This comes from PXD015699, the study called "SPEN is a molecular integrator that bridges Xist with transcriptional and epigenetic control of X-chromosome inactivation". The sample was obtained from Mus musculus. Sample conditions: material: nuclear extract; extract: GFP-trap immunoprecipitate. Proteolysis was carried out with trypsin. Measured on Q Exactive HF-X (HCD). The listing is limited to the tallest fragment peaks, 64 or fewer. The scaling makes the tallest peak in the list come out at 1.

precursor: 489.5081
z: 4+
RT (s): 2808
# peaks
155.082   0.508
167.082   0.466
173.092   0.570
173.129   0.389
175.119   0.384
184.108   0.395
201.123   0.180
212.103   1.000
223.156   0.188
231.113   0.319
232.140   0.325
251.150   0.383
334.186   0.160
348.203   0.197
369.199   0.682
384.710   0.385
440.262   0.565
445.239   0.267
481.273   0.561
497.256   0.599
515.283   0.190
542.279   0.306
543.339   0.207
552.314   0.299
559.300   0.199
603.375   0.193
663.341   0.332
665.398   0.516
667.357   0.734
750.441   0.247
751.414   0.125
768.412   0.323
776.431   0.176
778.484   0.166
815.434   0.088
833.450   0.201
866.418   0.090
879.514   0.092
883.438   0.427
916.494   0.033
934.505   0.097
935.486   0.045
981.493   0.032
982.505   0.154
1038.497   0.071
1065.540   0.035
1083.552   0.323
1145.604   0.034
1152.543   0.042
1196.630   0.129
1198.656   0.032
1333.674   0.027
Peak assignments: 173.09 a2 | 173.13 int(TV-CO) | 175.12 y1 | 184.11 int(PN-CO) | 201.12 int(TV) | 212.10 int(PN) | 223.16 int(IH-CO) | 232.14 y2 | 251.15 int(IH) | 334.19 y6²⁺ | 348.20 int(PIH) | 369.20 y3 | 384.71 y7²⁺ | 445.24 y12³⁺ | 497.26 y4 | 515.28 y14³⁺ | 542.28 y10²⁺ | 559.30 int(PNPIH) | 667.36 y6 | 768.41 y7 | 866.42 y8-NH3 | 883.44 y8 | 982.51 y9 | 1065.54 y10-H2O | 1083.55 y10 | 1196.63 y11
Peptide: EAPNPIHLTVDTGLQHGR
P(correct): 0.99
Modifications: none
Calculated mass: 1954.0021 Da
Mass error: +0.6 ppm
Matched intensity: 62%
Backbone bonds with an ion: 12 of 17
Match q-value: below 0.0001
Species: Mus musculus
Order taken from the database: E1-N4, P5-I6, G13-L14